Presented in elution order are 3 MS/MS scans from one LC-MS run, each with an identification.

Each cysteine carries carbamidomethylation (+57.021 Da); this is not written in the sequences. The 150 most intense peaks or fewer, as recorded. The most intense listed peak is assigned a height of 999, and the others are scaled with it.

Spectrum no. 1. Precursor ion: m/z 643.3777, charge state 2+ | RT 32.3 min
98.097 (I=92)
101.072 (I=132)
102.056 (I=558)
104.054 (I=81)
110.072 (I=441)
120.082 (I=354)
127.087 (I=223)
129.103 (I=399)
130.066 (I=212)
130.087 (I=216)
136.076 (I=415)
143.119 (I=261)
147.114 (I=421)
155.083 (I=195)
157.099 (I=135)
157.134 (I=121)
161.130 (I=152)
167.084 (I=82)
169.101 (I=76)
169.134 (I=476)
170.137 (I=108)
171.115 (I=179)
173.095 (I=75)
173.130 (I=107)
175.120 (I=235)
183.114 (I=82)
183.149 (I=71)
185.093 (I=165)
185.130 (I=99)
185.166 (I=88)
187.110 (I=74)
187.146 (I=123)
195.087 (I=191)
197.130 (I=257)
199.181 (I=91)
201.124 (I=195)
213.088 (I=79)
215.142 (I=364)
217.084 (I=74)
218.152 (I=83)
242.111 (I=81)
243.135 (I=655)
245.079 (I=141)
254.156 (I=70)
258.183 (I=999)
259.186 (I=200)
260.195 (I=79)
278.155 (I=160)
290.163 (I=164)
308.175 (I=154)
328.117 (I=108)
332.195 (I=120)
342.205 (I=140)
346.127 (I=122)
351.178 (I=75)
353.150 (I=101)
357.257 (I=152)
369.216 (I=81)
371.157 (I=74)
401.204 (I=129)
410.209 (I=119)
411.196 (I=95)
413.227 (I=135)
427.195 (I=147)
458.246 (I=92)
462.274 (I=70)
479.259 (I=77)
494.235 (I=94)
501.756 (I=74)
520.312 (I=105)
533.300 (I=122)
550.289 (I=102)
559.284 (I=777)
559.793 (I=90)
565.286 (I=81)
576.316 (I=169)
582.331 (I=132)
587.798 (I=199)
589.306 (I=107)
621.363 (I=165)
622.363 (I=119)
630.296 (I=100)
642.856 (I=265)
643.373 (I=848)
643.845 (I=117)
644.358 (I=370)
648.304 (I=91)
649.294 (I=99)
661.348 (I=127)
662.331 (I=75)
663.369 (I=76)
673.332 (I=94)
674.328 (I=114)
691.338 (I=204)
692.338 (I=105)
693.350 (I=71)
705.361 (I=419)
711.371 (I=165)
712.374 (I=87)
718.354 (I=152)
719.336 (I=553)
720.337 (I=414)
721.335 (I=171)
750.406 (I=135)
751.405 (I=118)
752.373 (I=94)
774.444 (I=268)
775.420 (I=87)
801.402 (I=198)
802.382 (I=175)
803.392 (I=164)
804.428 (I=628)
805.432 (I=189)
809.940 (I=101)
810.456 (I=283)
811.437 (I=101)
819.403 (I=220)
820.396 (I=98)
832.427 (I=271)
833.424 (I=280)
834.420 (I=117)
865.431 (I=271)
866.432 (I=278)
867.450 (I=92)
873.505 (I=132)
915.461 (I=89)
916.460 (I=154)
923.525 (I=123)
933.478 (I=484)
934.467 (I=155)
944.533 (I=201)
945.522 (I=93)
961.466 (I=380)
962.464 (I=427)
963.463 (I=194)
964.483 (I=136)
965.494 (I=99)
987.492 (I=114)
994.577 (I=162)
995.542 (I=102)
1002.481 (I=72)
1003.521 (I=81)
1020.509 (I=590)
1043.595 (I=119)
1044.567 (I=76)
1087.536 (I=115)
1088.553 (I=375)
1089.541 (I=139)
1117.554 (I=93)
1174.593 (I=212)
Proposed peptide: LEVAVLQESVAK
Confidence: fairly high
Modifications: none
Monoisotopic mass: 1284.7289 Da
Error: +9.3 ppm
Measured neutral mass: 1284.741 Da
Ion assignments:
101.07  Imm-Q
102.06  Imm-E
129.10  y1-H2O
130.09  y1-NH3
147.11  y1
201.12  y2-NH3
215.14  a2
218.15  y2
243.14  b2
342.21  b3
533.30  y5
643.37  precursor++
661.35  y6
774.44  y7
873.51  y8
944.53  y9
1043.60  y10
Probably mixed in: HGLPPSETIAIVEHINAK [z=3] - b3 308.18, y3 332.20, b7 718.35, y7 810.46, b8 819.40, y9 994.58, b10 1003.52

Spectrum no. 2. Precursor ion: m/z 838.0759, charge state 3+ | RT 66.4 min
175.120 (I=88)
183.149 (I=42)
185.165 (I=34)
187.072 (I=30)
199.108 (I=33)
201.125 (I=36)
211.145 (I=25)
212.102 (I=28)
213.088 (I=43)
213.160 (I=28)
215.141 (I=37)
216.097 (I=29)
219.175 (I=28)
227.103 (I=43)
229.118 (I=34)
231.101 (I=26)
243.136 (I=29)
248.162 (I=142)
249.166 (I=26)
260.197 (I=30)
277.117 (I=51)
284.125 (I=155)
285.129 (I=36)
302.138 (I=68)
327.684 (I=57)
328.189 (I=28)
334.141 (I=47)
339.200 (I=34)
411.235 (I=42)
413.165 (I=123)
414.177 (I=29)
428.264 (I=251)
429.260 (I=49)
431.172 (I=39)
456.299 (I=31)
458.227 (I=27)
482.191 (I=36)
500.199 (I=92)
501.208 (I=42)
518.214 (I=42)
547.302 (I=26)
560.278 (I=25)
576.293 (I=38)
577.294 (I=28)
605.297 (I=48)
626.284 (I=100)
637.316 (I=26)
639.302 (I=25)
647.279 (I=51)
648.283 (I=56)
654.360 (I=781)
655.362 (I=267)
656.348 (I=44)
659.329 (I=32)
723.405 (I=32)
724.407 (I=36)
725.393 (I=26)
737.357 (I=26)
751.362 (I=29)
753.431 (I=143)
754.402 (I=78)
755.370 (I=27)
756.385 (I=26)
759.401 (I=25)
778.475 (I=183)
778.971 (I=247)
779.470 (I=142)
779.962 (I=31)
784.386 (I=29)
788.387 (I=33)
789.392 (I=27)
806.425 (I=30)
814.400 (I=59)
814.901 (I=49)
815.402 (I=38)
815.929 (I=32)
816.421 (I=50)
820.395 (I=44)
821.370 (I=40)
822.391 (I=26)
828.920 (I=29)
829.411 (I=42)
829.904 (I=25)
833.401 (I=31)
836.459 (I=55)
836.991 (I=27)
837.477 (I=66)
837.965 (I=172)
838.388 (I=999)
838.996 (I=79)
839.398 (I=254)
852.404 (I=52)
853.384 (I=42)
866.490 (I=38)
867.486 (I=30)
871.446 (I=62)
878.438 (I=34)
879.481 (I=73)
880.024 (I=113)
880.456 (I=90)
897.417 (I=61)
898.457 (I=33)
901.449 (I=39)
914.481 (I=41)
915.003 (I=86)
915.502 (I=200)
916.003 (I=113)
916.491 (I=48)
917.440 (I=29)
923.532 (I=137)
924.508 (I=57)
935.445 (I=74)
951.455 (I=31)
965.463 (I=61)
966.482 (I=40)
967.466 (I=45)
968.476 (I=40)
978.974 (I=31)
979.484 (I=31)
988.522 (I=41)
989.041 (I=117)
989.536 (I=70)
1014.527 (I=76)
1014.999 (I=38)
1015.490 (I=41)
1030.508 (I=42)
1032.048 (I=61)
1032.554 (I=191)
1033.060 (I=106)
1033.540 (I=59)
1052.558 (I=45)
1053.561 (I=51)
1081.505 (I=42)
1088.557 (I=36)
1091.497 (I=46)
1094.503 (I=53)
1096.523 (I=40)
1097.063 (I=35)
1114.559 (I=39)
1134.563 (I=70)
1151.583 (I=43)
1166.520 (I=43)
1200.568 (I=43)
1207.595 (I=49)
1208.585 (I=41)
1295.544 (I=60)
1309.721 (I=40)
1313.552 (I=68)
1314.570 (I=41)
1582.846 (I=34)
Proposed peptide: IGDTAFYEDATEFEGLVPEPGVR
Confidence: fairly high
Modifications: none
Monoisotopic mass: 2511.1805 Da
Error: +10.1 ppm
Measured neutral mass: 2511.206 Da
Ion assignments:
175.12  y1
284.13  internal-EPG
285.13  internal-EPG 13C
302.14  internal-ATE
327.68  y6++
328.19  y6++ 13C
334.14  internal-FEG
411.24  y4-NH3
428.26  y4
458.23  b5
605.30  b6
654.36  y6
655.36  y6 13C
753.43  y7
923.53  y9
1166.52  b11-H2O
1295.54  b12-H2O
1313.55  b12

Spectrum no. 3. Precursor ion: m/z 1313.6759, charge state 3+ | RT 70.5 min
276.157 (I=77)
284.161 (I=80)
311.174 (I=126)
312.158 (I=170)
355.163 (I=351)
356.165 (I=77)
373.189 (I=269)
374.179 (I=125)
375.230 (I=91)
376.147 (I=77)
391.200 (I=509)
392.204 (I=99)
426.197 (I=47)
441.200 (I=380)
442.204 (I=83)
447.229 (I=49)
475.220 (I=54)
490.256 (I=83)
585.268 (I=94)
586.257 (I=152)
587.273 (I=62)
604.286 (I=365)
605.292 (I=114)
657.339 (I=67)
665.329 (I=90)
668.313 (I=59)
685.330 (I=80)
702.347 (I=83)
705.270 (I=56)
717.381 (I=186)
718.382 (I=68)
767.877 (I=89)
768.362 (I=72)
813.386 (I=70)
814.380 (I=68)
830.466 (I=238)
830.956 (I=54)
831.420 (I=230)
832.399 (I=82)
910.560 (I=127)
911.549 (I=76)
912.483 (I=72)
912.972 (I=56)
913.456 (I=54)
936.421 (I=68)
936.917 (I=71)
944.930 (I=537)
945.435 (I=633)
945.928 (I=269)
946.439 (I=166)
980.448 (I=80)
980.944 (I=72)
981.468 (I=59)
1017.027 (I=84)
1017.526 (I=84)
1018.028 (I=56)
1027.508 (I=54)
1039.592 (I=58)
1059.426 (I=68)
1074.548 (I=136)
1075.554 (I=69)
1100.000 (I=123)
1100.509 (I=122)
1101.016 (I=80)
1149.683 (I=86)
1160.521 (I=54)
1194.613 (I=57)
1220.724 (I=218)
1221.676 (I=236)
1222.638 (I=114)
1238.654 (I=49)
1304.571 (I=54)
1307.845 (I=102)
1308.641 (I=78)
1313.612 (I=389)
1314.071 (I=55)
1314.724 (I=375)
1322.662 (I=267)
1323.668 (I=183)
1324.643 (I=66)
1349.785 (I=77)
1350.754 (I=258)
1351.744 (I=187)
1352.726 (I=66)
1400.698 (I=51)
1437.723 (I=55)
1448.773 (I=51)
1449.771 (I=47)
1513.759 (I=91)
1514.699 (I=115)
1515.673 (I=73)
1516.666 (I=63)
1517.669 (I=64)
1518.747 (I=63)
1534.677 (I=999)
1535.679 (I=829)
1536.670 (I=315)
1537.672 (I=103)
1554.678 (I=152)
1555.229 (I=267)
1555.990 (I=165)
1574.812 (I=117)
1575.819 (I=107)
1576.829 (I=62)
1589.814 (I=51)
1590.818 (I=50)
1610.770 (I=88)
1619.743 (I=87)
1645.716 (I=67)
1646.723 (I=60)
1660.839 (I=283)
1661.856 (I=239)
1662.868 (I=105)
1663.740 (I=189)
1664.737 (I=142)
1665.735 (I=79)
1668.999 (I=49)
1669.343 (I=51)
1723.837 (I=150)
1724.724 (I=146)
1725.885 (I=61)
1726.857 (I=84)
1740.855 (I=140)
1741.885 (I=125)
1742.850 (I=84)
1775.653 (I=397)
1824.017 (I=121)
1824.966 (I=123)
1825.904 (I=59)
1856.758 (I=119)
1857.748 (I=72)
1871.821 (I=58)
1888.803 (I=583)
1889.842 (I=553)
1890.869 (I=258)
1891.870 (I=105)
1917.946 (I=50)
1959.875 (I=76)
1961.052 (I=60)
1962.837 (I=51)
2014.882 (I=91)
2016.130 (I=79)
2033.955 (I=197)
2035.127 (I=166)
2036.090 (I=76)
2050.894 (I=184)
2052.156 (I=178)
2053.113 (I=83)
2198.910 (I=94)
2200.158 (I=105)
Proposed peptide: QVYPDVEPGYLRPLIPAAAPQEPDTFEDIINDVEK
Confidence: fairly high
Modifications: none
Monoisotopic mass: 3937.9626 Da
Error: +11.0 ppm
Measured neutral mass: 3938.006 Da
Ion assignments:
276.16  y2
311.17  internal-PAAA
312.16  internal-PDV
355.16  internal-PQE
356.17  internal-PQE 13C
373.19  b3-H2O
374.18  b3-NH3
375.23  y3
391.20  b3
392.20  b3 13C
426.20  internal-APQE
441.20  internal-PDVE
442.20  internal-PDVE 13C
475.22  internal-VYPD
490.26  y4
585.27  b5-H2O
586.26  b5-NH3
587.27  y5-NH3
604.29  y5
605.29  y5 13C
685.33  b6-NH3
702.35  b6
717.38  y6
718.38  y6 13C
767.88  y13++
813.39  b7-H2O
814.38  b7-NH3
830.47  y7
832.40  y14++
936.42  y16-NH3++
936.92  y16-NH3++ 13C
944.93  y16++
945.44  y16++ 13C
980.45  y17++
980.94  y17++ 13C
1017.03  b19-H2O++
1017.53  b19-H2O++ 13C
1018.03  b19-H2O++ 13C2
1074.55  y9
1075.55  y9 13C
1194.61  b22-NH3++
1322.66  y11
1323.67  y11 13C
1400.70  b12-NH3
1663.74  y14
1664.74  y14 13C
1665.74  y14 13C2
1871.82  y16-NH3

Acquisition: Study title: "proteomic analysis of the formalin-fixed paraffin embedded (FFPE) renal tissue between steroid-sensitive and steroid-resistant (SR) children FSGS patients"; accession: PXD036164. The biological material was derived from Homo sapiens. Recorded for this sample: material: kidney biopsy, formalin-fixed paraffin-embedded; clinical group: focal segmental glomerulosclerosis (children). Enzyme used for proteolysis: trypsin. Fragmentation: HCD; instrument: Q Exactive HF.